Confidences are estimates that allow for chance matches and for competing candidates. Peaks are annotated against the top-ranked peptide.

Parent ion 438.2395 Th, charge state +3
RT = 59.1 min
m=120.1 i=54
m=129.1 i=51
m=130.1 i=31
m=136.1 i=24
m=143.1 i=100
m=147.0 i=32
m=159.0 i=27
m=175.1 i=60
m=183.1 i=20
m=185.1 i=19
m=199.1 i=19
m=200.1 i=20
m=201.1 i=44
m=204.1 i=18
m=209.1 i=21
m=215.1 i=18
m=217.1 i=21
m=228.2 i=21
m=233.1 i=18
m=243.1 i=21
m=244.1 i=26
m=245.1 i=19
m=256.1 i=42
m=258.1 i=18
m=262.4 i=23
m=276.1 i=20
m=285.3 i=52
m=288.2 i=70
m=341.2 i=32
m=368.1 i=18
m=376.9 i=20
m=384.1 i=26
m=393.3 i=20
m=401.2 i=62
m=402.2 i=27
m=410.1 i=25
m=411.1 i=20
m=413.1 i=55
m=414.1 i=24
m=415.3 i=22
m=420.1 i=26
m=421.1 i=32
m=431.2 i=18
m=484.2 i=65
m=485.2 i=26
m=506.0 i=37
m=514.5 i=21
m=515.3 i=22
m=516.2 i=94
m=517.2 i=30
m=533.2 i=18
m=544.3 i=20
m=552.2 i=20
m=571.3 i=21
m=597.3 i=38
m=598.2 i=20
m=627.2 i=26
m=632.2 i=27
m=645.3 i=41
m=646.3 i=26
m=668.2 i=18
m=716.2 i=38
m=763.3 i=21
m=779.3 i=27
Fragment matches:
mz,ion
175.1,y1 +R
288.2,y2 +L
401.2,y3 +I
201.1,y3^2
516.2,y4 +D
645.3,y5 +E
716.2,y6 +A
129.1,b1 +(cam)-A
276.1,b2 +F
413.1,b3 +H
484.2,b4 +A
597.3,b5 +L
668.2,b6 +A
779.3,b7-18
120.1,Imm-F
485.2,b4 iso1
517.2,y4 iso1
598.2,b5 iso1
Proposed sequence: (cam)-AFHALAEDILR [0.80]; else AFH(cam)ALAEDILR [0.10]
These differ only in where the modification sits.
Protein's organism: Exaiptasia diaphana

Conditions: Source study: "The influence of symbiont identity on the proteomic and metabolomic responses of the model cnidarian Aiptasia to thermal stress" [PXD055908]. This sample is of Exaiptasia diaphana origin. Conditions of this sample: material: host tissue fraction (symbionts removed). For digestion, trypsin was used. Precursors were fragmented using HCD; instrument: Orbitrap Fusion Lumos. Fragment tolerance: 0.5 m/z.